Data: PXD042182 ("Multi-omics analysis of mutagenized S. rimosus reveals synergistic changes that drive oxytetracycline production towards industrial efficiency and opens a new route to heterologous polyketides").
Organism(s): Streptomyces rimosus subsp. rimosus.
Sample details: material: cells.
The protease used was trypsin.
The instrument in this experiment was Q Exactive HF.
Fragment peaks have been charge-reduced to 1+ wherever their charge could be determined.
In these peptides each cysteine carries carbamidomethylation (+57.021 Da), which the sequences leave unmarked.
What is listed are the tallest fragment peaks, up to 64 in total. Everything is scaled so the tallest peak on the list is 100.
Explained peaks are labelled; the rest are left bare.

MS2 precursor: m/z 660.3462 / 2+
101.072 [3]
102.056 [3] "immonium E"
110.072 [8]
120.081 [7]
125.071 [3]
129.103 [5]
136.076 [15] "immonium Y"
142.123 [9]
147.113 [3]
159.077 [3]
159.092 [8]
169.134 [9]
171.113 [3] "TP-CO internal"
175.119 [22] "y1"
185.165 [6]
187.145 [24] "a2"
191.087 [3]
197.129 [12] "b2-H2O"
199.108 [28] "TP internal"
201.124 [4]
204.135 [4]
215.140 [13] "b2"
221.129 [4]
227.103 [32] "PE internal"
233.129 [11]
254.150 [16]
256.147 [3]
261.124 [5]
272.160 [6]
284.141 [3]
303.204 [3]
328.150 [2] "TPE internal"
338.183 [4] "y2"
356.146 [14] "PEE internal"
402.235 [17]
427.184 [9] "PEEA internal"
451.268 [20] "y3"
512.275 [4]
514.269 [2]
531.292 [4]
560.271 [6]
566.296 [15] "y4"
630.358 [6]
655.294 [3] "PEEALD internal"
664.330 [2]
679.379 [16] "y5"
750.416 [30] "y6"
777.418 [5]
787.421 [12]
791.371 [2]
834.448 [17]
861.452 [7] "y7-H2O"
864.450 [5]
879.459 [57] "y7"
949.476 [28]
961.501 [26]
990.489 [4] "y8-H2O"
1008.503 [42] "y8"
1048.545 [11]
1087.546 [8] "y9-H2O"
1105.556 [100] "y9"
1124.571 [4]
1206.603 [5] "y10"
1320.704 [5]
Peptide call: ITPEEALDLYR (99%)
Theoretical neutral mass: 1318.6769 Da
Precursor error: +0.7 ppm
Intensity explained: 63%
Cleavages seen: 10 of 10
From protein: Cyclic dehypoxanthine futalosine synthase (mqnE2, A0ABY3Z4A0)
Precursor neutral mass: 1318.678 Da
Residues the ladder does not order: none